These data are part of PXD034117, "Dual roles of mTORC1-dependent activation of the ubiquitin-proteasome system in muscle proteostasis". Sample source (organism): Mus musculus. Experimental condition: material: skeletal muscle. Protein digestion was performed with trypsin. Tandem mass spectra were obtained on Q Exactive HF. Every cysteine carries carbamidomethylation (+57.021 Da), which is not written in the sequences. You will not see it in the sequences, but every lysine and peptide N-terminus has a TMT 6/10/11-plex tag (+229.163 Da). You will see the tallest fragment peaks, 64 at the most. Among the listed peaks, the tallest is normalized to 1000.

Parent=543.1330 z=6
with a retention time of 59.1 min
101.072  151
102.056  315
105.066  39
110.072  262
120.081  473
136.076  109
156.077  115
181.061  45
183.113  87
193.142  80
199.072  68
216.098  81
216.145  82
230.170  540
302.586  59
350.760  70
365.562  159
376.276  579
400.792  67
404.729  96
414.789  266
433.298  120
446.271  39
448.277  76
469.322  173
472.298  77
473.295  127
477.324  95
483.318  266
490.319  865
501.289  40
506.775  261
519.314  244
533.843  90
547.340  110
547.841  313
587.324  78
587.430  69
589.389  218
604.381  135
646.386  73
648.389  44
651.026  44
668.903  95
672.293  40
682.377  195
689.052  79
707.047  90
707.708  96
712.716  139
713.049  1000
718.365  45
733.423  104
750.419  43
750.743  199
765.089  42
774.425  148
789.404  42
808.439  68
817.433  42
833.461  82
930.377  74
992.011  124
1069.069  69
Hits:
1. KIQHELEEAEERADIAESQVNK (prob. 50%)
2. KLQHELEEAEERADIAESQVNK (prob. 50%)
Fragment annotation, taking the likeliest candidate: 101.07 = immonium Q, 102.06 = immonium E, 110.07 = immonium H, 216.10 = int(SQ), 230.17 = tag ion, 350.76 = b2++, 365.56 = b5+++, 376.28 = y1, 414.79 = b3++, 446.27 = b7+++, 473.30 = y2-NH3, 483.32 = b4++, 490.32 = y2, 547.84 = b5++, 587.43 = b1, 589.39 = y3, 604.38 = b6++, 651.03 = b12+++, 668.90 = b7++, 713.05 = b14+++, 733.42 = b8++, 750.74 = b15+++, 774.43 = b16+++, 817.43 = b17+++, 833.46 = b10++, 1069.07 = b14++